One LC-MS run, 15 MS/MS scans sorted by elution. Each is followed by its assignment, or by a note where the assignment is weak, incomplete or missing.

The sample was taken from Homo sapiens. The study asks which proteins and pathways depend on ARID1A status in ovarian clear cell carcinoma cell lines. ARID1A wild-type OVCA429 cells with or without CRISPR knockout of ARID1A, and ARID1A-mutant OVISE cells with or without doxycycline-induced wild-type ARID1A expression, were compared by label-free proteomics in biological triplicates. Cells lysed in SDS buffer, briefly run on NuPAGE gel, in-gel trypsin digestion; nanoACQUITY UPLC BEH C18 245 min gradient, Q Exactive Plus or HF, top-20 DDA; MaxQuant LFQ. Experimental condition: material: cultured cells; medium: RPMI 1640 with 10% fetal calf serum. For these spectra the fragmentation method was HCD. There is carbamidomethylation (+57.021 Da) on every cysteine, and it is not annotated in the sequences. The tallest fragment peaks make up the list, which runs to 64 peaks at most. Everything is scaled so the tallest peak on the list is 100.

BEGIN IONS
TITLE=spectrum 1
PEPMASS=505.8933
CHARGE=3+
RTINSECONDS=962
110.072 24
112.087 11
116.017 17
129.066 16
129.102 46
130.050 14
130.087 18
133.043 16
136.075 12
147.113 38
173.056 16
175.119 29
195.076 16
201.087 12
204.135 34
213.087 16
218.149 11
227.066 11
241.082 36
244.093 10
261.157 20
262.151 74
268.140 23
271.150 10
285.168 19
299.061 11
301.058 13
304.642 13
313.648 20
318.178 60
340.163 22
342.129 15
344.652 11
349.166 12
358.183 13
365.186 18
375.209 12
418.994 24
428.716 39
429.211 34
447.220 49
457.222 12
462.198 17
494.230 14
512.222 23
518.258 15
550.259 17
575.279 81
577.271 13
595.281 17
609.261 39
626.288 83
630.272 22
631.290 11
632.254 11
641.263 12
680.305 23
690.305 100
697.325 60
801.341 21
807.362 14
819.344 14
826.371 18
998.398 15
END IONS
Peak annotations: 112.087 = immonium R-NH3 | 129.066 = internal GA | 129.102 = y1-H2O | 130.087 = y1-NH3 | 147.113 = y1 | 173.056 = internal DG | 201.087 = internal AE | 204.135 = y2 | 244.093 = internal DGA | 261.157 = y3 | 268.140 = b2-NH3 | 285.168 = b2 | 304.642 = b5-H2O 2+ | 313.648 = b5 2+ | 318.178 = y4 | 340.163 = b6-H2O 2+ | 342.129 = internal PED | 349.166 = b6 2+ | 429.211 = y5-H2O | 447.220 = y5 | 462.198 = b8-H2O 2+ | 494.230 = b4-NH3 | 518.258 = y6 | 575.279 = y7 | 609.261 = b5-NH3 | 626.288 = b5 | 680.305 = b6-NH3 | 690.305 = y8 | 697.325 = b6 | 801.341 = y9-H2O | 819.344 = y9 | 826.371 = b7
Peptide call: QRPEDAEDGAEGGGK (almost certain)
Modified residues: none; Formula: C59H94N20O27; Bonds covered: 11 of 14

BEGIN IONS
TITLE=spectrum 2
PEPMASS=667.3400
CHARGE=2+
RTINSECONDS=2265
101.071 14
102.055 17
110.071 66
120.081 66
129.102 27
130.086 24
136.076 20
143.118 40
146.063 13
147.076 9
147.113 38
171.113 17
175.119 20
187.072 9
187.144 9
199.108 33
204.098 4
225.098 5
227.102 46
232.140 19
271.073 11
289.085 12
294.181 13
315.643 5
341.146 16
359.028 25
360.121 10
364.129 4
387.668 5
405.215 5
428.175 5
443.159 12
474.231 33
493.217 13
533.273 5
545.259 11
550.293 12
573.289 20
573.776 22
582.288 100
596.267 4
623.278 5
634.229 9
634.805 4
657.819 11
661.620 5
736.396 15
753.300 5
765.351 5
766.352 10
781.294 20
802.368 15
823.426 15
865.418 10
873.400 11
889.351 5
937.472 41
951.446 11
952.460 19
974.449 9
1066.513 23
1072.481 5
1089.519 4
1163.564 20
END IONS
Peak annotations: 101.071 = immonium Q | 102.055 = immonium E | 120.081 = immonium F | 129.102 = y1-H2O | 130.086 = y1-NH3 | 143.118 = a2 | 147.113 = y1 | 171.113 = b2 | 199.108 = internal PE-CO | 227.102 = internal PE | 294.181 = y2 | 341.146 = internal PEN | 405.215 = y3-NH3 | 428.175 = internal PENS | 533.273 = y4-NH3 | 550.293 = y4 | 573.776 = y10-NH3 2+ | 582.288 = y10 2+ | 736.396 = y6 | 823.426 = y7 | 937.472 = y8 | 1066.513 = y9 | 1163.564 = y10
Peptide call: AVPENSSVQQFK (almost certain)
Modified residues: none; Formula: C58H92N16O20; Bonds covered: 8 of 11

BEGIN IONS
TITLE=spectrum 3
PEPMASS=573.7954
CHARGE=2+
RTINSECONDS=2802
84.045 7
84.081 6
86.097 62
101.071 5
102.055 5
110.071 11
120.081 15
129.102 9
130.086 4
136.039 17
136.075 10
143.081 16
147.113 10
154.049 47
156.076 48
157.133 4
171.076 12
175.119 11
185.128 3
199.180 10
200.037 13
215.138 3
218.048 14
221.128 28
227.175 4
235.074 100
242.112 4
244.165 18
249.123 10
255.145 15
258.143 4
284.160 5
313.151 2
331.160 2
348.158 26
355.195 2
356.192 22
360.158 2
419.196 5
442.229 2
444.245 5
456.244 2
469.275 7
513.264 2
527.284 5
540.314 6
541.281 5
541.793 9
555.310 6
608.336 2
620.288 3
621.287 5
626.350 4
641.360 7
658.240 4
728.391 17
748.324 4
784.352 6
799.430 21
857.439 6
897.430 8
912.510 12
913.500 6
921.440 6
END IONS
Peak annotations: 86.097 = immonium L/I | 110.071 = immonium H | 156.076 = y1 | 157.133 = internal IA-CO | 171.076 = b2-CH4SO | 185.128 = internal IA | 215.138 = internal IT | 235.074 = b2 | 255.145 = y2 | 284.160 = b3-CH4SO | 331.160 = internal ASTA | 348.158 = b3 | 355.195 = b4-CH4SO | 356.192 = y3 | 419.196 = b4 | 442.229 = b5-CH4SO | 469.275 = y4 | 540.314 = y5 | 541.793 = parent-CH4SO 2+ | 641.360 = y6 | 728.391 = y7 | 799.430 = y8 | 912.510 = y9
Peptide call: SM(+15.99)IASTAITVH (almost certain)
Modified residues: oxidation on M2; Formula: C48H83N13O17S; Bonds covered: 9 of 10

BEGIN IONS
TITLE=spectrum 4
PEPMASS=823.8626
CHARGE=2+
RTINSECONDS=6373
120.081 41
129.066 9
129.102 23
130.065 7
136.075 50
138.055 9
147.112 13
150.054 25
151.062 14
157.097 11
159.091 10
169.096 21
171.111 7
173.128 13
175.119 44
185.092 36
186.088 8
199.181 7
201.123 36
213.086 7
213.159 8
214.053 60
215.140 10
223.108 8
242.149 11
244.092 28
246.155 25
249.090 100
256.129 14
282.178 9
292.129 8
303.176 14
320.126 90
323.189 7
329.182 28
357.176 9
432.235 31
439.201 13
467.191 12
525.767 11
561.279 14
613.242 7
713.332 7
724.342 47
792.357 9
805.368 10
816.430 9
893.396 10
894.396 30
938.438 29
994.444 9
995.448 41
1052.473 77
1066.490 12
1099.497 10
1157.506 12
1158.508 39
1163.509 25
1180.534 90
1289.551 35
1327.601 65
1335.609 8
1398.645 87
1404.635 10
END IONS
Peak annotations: 120.081 = immonium F | 136.075 = immonium Y | 159.091 = immonium W | 175.119 = y1 | 185.092 = b2-CH4SO | 246.155 = y2 | 249.090 = b2 | 256.129 = b3-CH4SO | 292.129 = a3 | 320.126 = b3 | 432.235 = y3 | 439.201 = a4 | 467.191 = b4 | 561.279 = y4 | 724.342 = y5 | 938.438 = y7 | 1052.473 = y8 | 1163.509 = y9-NH3 | 1180.534 = y9 | 1327.601 = y10 | 1398.645 = y11
Peptide call: TM(+15.99)AFQNDVYEWAR (almost certain)
Modified residues: oxidation on M2; Formula: C73H103N19O23S; Bonds covered: 10 of 12

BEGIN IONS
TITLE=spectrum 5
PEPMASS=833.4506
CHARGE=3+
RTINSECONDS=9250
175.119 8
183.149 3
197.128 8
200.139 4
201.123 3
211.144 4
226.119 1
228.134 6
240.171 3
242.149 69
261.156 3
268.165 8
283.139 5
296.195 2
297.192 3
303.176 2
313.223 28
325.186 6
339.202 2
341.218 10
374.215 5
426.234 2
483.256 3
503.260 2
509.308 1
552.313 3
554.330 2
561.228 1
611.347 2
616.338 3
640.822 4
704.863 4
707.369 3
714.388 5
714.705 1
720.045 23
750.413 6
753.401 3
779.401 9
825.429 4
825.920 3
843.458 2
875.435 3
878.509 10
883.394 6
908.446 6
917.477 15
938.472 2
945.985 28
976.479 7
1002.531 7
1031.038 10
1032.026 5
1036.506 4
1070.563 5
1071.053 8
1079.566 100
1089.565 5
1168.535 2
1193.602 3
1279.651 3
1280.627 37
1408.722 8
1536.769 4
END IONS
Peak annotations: 175.119 = y1 | 197.128 = internal VP | 201.123 = internal SL | 228.134 = internal GAV | 242.149 = b3 | 268.165 = internal AVP | 303.176 = y2 | 313.223 = a4 | 325.186 = internal GAVP | 341.218 = b4 | 374.215 = y3 | 426.234 = internal PSLQ | 503.260 = y4 | 554.330 = internal PSLQK | 616.338 = y5 | 640.822 = y10 2+ | 704.863 = y11 2+ | 779.401 = y6 | 825.429 = y13 2+ | 908.446 = y7 | 917.477 = y15 2+ | 945.985 = y16 2+ | 1002.531 = y17 2+ | 1031.038 = y18 2+ | 1036.506 = y8 | 1070.563 = y19-H2O 2+ | 1071.053 = y19-NH3 2+ | 1079.566 = y19 2+ | 1280.627 = y10 | 1408.722 = y11 | 1536.769 = y12
Peptide call: IGAVPGIGPSLQKPFQEYLEAQR (almost certain)
Modified residues: none; Formula: C114H180N30O33; Bonds covered: 18 of 22

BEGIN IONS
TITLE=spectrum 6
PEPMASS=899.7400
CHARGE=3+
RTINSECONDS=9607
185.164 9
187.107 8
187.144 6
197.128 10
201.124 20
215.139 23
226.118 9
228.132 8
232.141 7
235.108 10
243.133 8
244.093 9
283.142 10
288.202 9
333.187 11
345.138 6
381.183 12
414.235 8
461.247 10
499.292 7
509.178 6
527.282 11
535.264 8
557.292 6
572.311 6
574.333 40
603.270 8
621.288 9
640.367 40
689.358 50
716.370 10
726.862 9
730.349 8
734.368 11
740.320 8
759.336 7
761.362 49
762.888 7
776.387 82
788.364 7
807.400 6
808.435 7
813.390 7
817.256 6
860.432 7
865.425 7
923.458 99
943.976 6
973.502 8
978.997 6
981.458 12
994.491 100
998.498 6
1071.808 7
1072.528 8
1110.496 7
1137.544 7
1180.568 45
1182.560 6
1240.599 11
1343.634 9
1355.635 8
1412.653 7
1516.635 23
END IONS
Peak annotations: 201.124 = internal LS | 232.141 = y2 | 235.108 = internal FS | 244.093 = internal DQ | 333.187 = y3 | 345.138 = b4 | 461.247 = y4 | 574.333 = y5 | 603.270 = b6-H2O | 621.288 = b6 | 689.358 = y6 | 716.370 = b7-H2O | 734.368 = b7 | 776.387 = y7 | 923.458 = y8 | 994.491 = y9 | 1110.496 = b11 | 1180.568 = y10 | 1343.634 = y11 | 1516.635 = b14
Peptide call: ATGDYLLSSSDDQYWAFSDIQTGR at M+1 (highly likely)
Modified residues: none; Formula: C118H170N30O43; Bonds covered: 14 of 23

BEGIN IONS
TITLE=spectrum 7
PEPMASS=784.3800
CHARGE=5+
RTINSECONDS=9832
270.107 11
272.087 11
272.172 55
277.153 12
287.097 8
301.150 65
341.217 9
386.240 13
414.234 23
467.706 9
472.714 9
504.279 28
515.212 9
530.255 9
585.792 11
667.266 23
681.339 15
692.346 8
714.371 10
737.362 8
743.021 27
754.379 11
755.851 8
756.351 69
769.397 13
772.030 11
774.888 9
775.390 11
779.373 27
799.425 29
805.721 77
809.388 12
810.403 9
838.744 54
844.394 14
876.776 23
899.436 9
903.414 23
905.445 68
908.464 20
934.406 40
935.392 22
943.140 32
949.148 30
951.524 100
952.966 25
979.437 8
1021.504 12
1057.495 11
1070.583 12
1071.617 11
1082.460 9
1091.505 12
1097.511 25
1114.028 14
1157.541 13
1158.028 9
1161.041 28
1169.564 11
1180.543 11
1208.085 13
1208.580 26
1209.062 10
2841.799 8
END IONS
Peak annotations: 277.153 = internal IY | 287.097 = internal DGN | 301.150 = b3 | 341.217 = internal NLL | 386.240 = a4 | 414.234 = b4 | 530.255 = y4 | 681.339 = y19 3+ | 743.021 = y22 3+ | 756.351 = y6 | 772.030 = y23 3+ | 805.721 = y24 3+ | 838.744 = y25 3+ | 903.414 = y7 | 905.445 = y27 3+ | 943.140 = y28 3+ | 952.966 = y18 2+ | 1021.504 = y19 2+ | 1091.505 = b10 | 1097.511 = y9 | 1114.028 = y22 2+ | 1157.541 = y23 2+ | 1208.085 = y24 2+ | 1208.580 = y24 2+ isotope
Peptide call: SVNIYDDGNLLSIVTSGGAHGTHVASIAAGHFPEEPER (highly likely)
Modified residues: none; Formula: C170H261N49O58; Bonds covered: 14 of 37

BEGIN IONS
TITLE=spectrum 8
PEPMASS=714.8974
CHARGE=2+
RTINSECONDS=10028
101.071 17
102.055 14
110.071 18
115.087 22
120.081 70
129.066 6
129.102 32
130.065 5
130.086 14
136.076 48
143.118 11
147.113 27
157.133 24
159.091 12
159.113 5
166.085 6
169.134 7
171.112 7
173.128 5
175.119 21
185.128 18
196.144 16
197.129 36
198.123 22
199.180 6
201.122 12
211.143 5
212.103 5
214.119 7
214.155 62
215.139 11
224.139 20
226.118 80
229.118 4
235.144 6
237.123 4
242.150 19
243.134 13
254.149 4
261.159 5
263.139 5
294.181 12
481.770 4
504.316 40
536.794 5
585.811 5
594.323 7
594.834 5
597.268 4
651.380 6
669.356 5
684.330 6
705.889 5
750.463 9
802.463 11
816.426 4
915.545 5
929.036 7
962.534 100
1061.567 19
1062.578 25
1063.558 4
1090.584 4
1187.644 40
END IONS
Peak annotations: 101.071 = a1 | 120.081 = immonium F | 129.102 = y1-H2O | 130.086 = y1-NH3 | 147.113 = y1 | 198.123 = internal PQ-CO | 211.143 = internal LP | 214.155 = a2 | 224.139 = b2-H2O | 226.118 = internal PQ | 242.150 = b2 | 261.159 = internal LF | 294.181 = y2 | 481.770 = y8 2+ | 504.316 = y4 | 536.794 = y9-H2O 2+ | 585.811 = y10-NH3 2+ | 594.323 = y10 2+ | 651.380 = y5 | 669.356 = internal PDVFPL | 684.330 = internal PQPDVF | 705.889 = parent-H2O 2+ | 962.534 = y8 | 1090.584 = y9 | 1187.644 = y10
Peptide call: QLPQPDVFPLFK (almost certain)
Modified residues: none; Formula: C70H105N15O17; Bonds covered: 7 of 11

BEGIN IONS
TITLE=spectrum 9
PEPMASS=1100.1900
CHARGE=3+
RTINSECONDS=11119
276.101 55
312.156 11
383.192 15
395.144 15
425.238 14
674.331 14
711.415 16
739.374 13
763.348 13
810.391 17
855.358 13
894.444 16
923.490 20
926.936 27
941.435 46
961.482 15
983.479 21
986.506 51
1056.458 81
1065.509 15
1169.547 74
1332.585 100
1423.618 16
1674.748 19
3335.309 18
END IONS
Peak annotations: 276.101 = y2 | 312.156 = internal PVD | 383.192 = internal PVDA | 425.238 = b4 | 810.391 = y7 | 926.936 = b17 2+ | 941.435 = y8 | 983.479 = b18 2+ | 1056.458 = y9 | 1169.547 = y10 | 1674.748 = y14
Peptide call: IPVDASKPNPNDVEFDNLYLDMNGIIHPC at M+1 (more likely than not) or IPVDASKPN(+0.98)PNDVEFDNLYLDMNGIIHPC (less likely)
Either deamidation, or the instrument picked a heavier isotope.

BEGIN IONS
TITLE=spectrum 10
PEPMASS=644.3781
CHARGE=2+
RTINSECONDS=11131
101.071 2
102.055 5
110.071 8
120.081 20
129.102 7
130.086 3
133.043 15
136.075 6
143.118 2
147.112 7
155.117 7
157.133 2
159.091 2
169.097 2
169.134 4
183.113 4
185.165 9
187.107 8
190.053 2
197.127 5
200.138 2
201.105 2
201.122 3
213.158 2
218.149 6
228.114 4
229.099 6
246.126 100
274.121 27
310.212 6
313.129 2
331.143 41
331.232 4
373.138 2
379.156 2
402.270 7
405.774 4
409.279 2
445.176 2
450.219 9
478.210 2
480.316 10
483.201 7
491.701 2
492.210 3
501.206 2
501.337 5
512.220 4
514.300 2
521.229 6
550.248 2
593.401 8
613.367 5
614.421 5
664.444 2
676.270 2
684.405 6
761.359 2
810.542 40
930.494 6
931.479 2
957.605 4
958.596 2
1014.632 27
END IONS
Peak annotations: 120.081 = immonium F | 129.102 = y1-H2O | 130.086 = y1-NH3 | 133.043 = a1 | 147.112 = y1 | 169.134 = internal PV-CO | 185.165 = internal VL-CO | 197.127 = internal PV | 200.138 = y2-H2O | 201.122 = y2-NH3 | 213.158 = internal VL | 218.149 = y2 | 246.126 = a2 | 274.121 = b2 | 310.212 = internal PVL | 313.129 = b3-H2O | 331.143 = b3 | 331.232 = y3 | 402.270 = y4 | 405.774 = y8 2+ | 409.279 = internal PVLV | 450.219 = a4 | 478.210 = b4 | 480.316 = internal PVLVA | 501.337 = y5 | 593.401 = internal PVLVAL | 614.421 = y6 | 810.542 = y8 | 957.605 = y9 | 1014.632 = y10
Peptide call: CIGFPVLVALAK (almost certain)
Modified residues: only the fixed ones; Formula: C61H102N14O14S; Bonds covered: 9 of 11

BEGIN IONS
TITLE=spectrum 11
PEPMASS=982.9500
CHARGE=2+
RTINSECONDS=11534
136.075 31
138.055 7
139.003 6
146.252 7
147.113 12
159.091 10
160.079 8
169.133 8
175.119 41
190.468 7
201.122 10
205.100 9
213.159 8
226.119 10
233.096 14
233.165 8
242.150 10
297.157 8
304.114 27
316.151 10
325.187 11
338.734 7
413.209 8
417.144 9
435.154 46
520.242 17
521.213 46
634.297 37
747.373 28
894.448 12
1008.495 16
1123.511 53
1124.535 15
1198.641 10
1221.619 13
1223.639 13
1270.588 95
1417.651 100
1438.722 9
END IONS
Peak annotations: 175.119 = y1 | 205.100 = a2 | 233.096 = b2 | 304.114 = internal TSD | 316.151 = internal SDI | 417.144 = b4-H2O | 435.154 = b4 | 521.213 = y4 | 634.297 = y5 | 894.448 = y7 | 1008.495 = y8 | 1123.511 = y9 | 1270.588 = y10 | 1417.651 = y11
Peptide call: MTSDIFFDNFIICADR (almost certain)
Modified residues: only the fixed ones; Formula: C87H129N21O27S2; Bonds covered: 10 of 15

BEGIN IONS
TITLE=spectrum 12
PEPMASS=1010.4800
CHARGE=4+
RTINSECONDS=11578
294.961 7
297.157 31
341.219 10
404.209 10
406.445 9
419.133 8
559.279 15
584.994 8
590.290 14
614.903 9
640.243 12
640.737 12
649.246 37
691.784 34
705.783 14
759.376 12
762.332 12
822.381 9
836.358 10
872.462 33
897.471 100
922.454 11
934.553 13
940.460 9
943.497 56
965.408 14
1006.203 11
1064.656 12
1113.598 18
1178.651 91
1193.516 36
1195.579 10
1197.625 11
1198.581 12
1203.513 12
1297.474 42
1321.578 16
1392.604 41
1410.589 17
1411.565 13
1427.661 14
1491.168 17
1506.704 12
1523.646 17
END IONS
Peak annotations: 404.209 = y3 | 590.290 = y4 | 836.358 = y6 | 965.408 = y7 | 1193.516 = y9 | 1321.578 = y10 | 1392.604 = y11
Peptide call: (+43.01)-NQRLAKKKADLHDEEDEQ(+0.98)DILLAQDLEDMWEQK (less likely) or (+43.01)-N(+0.98)QRLAKKKADLHDEEDEQDILLAQDLEDMWEQK (less likely) or (+43.01)-NQRLAKKKADLHDEEDEQDILLAQDLEDMWEQK at M+1 (less likely) or (+43.01)-NQ(+0.98)RLAKKKADLHDEEDEQDILLAQDLEDMWEQK (less likely)

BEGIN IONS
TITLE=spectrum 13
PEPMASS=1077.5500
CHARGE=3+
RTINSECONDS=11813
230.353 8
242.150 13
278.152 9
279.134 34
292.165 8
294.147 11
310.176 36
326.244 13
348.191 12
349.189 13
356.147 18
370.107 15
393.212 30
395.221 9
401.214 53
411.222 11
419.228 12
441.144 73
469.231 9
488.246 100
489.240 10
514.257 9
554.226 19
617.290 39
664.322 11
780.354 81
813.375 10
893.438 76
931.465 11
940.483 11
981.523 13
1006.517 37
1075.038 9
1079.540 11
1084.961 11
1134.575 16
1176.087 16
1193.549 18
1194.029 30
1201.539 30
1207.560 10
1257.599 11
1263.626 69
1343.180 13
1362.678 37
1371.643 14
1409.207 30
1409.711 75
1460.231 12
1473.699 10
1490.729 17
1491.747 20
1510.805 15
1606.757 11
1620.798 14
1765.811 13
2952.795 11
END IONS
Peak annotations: 242.150 = internal QL | 326.244 = b3 | 401.214 = y3 | 488.246 = y4 | 617.290 = y5 | 780.354 = y6 | 893.438 = y7 | 981.523 = b10-H2O | 1006.517 = y8 | 1134.575 = y9 | 1263.626 = y10 | 1362.678 = y11 | 1473.699 = y12-NH3 | 1490.729 = y12
Peptide call: VLILDDATSALDANSQLQVEQLLYESPER (highly likely)
Modified residues: none; Formula: C140H228N36O51; Bonds covered: 11 of 28

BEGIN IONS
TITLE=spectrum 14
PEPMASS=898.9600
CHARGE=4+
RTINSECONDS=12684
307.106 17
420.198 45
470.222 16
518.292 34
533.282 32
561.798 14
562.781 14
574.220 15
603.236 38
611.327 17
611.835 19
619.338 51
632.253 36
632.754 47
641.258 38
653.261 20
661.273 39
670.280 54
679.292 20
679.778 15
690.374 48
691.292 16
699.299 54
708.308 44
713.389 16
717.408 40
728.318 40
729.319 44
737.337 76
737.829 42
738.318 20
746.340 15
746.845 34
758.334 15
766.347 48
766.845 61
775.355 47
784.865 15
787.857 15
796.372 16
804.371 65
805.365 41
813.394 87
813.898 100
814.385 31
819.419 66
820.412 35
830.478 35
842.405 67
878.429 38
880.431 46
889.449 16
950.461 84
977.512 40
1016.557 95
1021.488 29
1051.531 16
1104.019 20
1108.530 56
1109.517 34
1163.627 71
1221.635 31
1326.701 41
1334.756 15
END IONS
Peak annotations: 518.292 = y4 | 561.798 = b10 2+ | 611.327 = b11 2+ | 619.338 = y5 | 690.374 = y6 | 819.419 = y7 | 820.412 = y15 2+ | 950.461 = y8 | 977.512 = b17 2+ | 1021.488 = y9 | 1108.530 = y10 | 1221.635 = b11 | 1334.756 = b12
Peptide call: SSLDRPQLPQVLQQSYIFPSSISAMEATITER (highly likely)
Modified residues: none; Formula: C157H254N42O52S; Bonds covered: 11 of 31

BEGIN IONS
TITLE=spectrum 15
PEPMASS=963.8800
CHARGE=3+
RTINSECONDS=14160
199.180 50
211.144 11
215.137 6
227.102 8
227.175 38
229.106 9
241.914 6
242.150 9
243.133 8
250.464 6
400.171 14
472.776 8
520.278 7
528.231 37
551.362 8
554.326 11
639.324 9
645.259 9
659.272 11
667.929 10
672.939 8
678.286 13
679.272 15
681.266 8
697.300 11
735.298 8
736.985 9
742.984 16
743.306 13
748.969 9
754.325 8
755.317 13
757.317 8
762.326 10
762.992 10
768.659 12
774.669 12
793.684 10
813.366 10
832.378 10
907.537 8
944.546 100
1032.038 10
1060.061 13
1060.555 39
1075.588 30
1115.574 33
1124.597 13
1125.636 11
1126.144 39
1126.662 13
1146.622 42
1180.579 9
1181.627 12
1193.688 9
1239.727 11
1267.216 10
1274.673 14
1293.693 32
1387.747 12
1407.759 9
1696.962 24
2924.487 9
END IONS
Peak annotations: 199.180 = a2 | 227.175 = b2 | 472.776 = y8 2+ | 520.278 = y4 | 554.326 = internal PSQLK | 639.324 = b6 | 907.537 = b17 2+ | 944.546 = y8 | 1075.588 = y9 | 1125.636 = y20 2+ | 1126.144 = y20 2+ isotope | 1146.622 = y10 | 1267.216 = y23 2+ | 1274.673 = y11 | 1387.747 = y12 | 1696.962 = y15
Peptide call: ILEGPEPSQLKPLVIQAMPTLIELMK at M+1 (highly likely)
Modified residues: none; Formula: C132H226N30O37S2; Bonds covered: 10 of 25